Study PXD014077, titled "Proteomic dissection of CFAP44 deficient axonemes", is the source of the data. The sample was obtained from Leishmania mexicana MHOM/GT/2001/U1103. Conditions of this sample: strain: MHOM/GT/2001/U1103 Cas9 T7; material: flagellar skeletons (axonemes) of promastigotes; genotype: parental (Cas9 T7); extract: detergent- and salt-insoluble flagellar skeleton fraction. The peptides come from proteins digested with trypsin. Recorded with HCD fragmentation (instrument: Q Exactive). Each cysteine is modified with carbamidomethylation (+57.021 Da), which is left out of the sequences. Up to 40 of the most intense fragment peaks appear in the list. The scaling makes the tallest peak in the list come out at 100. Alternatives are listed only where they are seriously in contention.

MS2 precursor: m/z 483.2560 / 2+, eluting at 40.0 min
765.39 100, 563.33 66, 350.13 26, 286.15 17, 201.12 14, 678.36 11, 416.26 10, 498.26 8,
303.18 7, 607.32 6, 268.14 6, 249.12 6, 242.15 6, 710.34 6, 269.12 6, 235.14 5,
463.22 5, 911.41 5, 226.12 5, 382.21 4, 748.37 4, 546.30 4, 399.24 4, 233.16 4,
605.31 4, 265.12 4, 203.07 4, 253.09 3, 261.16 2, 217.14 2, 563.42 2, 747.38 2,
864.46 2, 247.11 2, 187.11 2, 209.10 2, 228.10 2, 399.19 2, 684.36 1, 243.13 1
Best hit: TVSDFLQR
Match probability: 0.99
Other candidates: -
Modifications: none | Formula: C42H68N12O14 | Monoisotopic mass: 964.4978 Da | Intensity explained: 78% | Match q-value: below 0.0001
Matched peaks: 187.11 [internal VS] | 201.12 [b2+] | 203.07 [internal SD] | 233.16 [internal FL-CO] | 242.15 [internal LQ] | 261.16 [internal FL] | 286.15 [y2-NH3+] | 303.18 [y2+] | 350.13 [internal SDF] | 399.24 [y3-NH3+] | 416.26 [y3+] | 463.22 [internal SDFL] | 546.30 [y4-NH3+] | 563.33 [y4+] | 678.36 [y5+] | 747.38 [y6-H2O+] | 748.37 [y6-NH3+] | 765.39 [y6+] | 864.46 [y7+]